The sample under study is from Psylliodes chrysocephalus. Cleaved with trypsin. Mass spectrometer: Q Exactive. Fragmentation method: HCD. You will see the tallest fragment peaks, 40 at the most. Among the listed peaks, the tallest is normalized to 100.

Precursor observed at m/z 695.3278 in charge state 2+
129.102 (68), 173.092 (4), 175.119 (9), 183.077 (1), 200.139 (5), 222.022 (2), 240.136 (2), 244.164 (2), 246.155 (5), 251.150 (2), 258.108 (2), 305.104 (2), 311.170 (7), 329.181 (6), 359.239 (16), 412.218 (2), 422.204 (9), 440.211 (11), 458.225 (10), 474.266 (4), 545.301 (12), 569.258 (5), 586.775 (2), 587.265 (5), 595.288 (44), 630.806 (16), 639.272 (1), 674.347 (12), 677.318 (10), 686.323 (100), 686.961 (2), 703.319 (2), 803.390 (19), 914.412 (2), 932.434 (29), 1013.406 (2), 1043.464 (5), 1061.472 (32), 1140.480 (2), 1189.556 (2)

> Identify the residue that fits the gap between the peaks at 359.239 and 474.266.
Observed 115.027, residue mass 115.027, matched to aspartate (D).

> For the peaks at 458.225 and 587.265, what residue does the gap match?
The residue mass of glutamate (E) is 129.043, which matches the gap of 129.040.

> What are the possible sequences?
EAKEEEEADLAR (0.99)

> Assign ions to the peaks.
y1+ = 175.119, y2+ = 246.155, y3+ = 359.239, y4+ = 474.266, y5+ = 545.301, y6+ = 674.347, y7+ = 803.390, y8+ = 932.434, y9+ = 1061.472, y10+ = 1189.556, y10++ = 595.288, y11++ = 630.806, b3+ = 329.181, b4+ = 458.225, b5+ = 587.265, y8-H2O+ = 914.412, y9-H2O+ = 1043.464, y10-NH3++ = 586.775, b2-H2O+ = 183.077, b3-H2O+ = 311.170, b4-H2O+ = 440.211, b5-H2O+ = 569.258, b9-H2O+ = 1013.406, a2+ = 173.092, prec-H2O++ = 686.323, int AK = 200.139